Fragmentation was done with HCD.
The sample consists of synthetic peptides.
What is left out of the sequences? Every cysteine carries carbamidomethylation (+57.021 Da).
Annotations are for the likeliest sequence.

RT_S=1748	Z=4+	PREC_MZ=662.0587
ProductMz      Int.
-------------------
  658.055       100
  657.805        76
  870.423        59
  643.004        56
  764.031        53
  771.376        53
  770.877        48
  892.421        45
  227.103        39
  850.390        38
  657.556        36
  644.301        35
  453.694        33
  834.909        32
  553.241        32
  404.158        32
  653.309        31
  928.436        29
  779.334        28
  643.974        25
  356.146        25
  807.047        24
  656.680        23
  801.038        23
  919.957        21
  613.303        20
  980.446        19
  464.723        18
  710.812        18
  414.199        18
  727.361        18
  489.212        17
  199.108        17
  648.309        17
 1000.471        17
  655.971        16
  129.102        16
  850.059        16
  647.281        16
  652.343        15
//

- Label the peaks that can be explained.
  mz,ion
652.343,y_5
613.303,y_10++
727.361,y_12++ +EV
770.877,y_13++ +S
834.909,y_14++ +Q
870.423,y_15++ +A
919.957,y_16++ +V
764.031,y_20+++
807.047,y_21+++ +E
850.059,y_22+++ +E
227.103,b_2 +PE
356.146,b_3 +E
647.281,b_6 +PGH
404.158,b_7++ +C
453.694,b_8++ +V
489.212,b_9++ +A
553.241,b_10++ +Q
710.812,b_13++ +SEV
199.108,a_2
657.556,precursor-H2O++++
657.805,precursor-NH3++++
658.055,precursor-NH3++++ M+1
771.376,y_13++ M+1
850.390,y_22+++ M+1

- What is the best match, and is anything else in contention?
  PEEPGHCVAQSEVVKEGCSIYNR
Certainty: 99%

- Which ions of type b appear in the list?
  b2, b3, b6, b7, b8, b9, b10 and b13.

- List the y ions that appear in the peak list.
  y5, y10, y12, y13, y14, y15, y16, y20, y21 and y22.

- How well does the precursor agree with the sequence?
  Against the calculated m/z of 662.0575, the error is +1.8 ppm.

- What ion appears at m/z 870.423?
  The peak at m/z 870.423 is y_15++: the last 15 residues (AQSEVVKEGCSIYNR), charge 2+.